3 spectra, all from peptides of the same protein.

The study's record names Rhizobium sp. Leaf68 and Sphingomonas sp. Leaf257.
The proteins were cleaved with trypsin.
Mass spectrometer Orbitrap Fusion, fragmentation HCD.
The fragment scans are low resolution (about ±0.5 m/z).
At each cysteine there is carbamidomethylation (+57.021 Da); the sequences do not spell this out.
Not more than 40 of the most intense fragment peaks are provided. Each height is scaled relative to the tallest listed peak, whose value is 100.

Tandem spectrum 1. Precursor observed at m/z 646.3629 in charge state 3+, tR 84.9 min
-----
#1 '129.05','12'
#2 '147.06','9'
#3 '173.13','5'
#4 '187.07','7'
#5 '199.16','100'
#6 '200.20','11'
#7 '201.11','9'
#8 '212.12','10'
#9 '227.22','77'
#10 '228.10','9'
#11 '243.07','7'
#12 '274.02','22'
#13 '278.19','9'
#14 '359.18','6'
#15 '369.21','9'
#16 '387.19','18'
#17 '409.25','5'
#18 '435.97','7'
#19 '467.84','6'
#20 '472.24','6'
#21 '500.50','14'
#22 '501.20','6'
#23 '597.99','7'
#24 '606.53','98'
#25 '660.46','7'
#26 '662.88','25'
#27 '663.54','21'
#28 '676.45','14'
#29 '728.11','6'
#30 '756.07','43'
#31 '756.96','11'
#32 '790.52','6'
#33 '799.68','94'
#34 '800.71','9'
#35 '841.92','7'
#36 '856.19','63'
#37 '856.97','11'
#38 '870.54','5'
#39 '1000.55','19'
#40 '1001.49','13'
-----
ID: LLLSGELPNPARPGLMMK
Certainty: 99%
What each peak is: 129.05 -> y1-18, 147.06 -> y1, 199.16 -> a2, 227.22 -> b2, 278.19 -> y2, 409.25 -> y3, 606.53 -> y11(2+), 662.88 -> y12(2+), 676.45 -> y6, 756.07 -> y14(2+), 790.52 -> y15-18(2+), 799.68 -> y15(2+), 856.19 -> y16(2+), 1000.55 -> y9, 1001.49 -> y9 M+1

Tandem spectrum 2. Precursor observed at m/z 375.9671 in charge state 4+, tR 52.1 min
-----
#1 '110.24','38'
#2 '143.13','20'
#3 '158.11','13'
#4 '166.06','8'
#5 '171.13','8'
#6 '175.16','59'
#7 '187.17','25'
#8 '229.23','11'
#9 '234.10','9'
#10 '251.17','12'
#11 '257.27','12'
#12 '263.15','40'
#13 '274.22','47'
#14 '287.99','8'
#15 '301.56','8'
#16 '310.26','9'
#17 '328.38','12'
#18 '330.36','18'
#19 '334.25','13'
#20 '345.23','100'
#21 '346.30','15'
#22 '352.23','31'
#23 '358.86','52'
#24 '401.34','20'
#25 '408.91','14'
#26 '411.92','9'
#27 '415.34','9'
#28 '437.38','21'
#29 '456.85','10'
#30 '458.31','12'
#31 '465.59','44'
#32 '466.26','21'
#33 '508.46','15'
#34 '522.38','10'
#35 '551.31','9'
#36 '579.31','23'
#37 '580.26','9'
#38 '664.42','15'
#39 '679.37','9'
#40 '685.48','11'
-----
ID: TLHPMVHGGLLAVR
Certainty: 99%
What each peak is: 110.24 -> immonium H, 158.11 -> y1-17, 175.16 -> y1, 187.17 -> a2, 274.22 -> y2, 334.25 -> b3-18, 345.23 -> y3, 352.23 -> b3, 408.91 -> b7(2+), 411.92 -> y8(2+), 437.38 -> b8(2+), 456.85 -> b9-18(2+), 458.31 -> y4, 465.59 -> b9(2+), 522.38 -> b10(2+), 579.31 -> b11(2+), 679.37 -> b6, 685.48 -> y7

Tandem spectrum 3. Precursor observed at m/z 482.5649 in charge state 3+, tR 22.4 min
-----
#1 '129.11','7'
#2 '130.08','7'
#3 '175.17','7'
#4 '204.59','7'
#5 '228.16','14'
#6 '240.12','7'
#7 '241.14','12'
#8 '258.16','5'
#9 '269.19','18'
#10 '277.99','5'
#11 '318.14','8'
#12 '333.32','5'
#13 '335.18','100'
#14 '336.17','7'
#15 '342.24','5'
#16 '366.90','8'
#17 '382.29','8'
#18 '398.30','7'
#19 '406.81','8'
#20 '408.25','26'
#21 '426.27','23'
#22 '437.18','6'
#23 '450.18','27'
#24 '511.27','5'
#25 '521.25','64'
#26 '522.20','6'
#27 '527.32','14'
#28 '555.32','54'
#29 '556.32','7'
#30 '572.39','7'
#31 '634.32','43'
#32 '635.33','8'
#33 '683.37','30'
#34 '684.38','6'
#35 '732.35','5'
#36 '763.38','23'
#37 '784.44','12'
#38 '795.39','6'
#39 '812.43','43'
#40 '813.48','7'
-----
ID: RAPTEQELADCR
Certainty: 99%
What each peak is: 129.11 -> a1, 175.17 -> y1, 228.16 -> b2, 269.19 -> b5-18(2+), 335.18 -> y2, 342.24 -> b6(2+), 382.29 -> y6(2+), 406.81 -> b7(2+), 408.25 -> b4-18, 426.27 -> b4, 450.18 -> y3, 521.25 -> y4, 522.20 -> y4 M+1, 527.32 -> a5, 555.32 -> b5, 634.32 -> y5, 635.33 -> y5 M+1, 683.37 -> b6, 684.38 -> b6 M+1, 763.38 -> y6, 784.44 -> a7, 795.39 -> b7-17, 812.43 -> b7, 813.48 -> b7 M+1

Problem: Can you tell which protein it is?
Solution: Bifunctional purine biosynthesis protein PurH (purH, A0ABU5LRN6, Sphingomonas sanguinis).

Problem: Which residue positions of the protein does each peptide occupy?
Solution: TLHPMVHGGLLAVR (79-92), LLLSGELPNPARPGLMMK (366-383), RAPTEQELADCR (410-421).

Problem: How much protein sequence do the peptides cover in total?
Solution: 8% (44 of 539 residues).